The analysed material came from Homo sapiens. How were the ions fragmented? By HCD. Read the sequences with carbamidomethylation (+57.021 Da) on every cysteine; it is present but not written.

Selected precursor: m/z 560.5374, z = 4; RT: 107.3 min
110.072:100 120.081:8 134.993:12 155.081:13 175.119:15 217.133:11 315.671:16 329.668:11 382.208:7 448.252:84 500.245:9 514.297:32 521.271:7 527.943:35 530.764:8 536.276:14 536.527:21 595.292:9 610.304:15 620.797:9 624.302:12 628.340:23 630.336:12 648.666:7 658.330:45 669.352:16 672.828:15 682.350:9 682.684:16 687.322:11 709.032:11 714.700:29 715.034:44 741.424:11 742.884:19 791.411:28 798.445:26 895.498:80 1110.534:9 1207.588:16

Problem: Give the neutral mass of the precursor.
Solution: Computed: 2238.120 Da. Method: (m/z − 1.00728) × 4.

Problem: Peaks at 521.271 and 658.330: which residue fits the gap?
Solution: The separation is 137.059, consistent with histidine (H) at residue mass 137.059.

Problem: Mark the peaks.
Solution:
* 175.119 = y1 +R
* 514.297 = y4 +PLE
* 628.340 = y5 +N
* 741.424 = y6 +L
* 798.445 = y7 +G
* 895.498 = y8 +P
* 448.252 = y8^2
* 669.352 = y12^2
* 742.884 = y13^2 +F
* 791.411 = y14^2 +P
* 527.943 = y14^3
* 648.666 = y18^3
* 682.350 = y19^3 +T
* 714.700 = y20^3 +P
* 536.276 = y20^4
* 521.271 = b6
* 658.330 = b7 +H
* 329.668 = b7^2
* 530.764 = b11^2
* 1207.588 = b12 +F
* 672.828 = b13^2 +H
* 500.245 = b15^3 +PG
* 595.292 = b12-H2O^2
* 630.336 = a7
* 155.081 = internal GP
* 382.208 = internal PGLN
* 687.322 = internal PFASFH
* 110.072 = immonium H
* 120.081 = immonium F
* 536.527 = y20^4 M+1
* 682.684 = y19^3 M+1
* 715.034 = y20^3 M+1

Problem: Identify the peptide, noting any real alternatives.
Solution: PPTAGPHPFASFHPGLNPLER
Chance of being right: 99%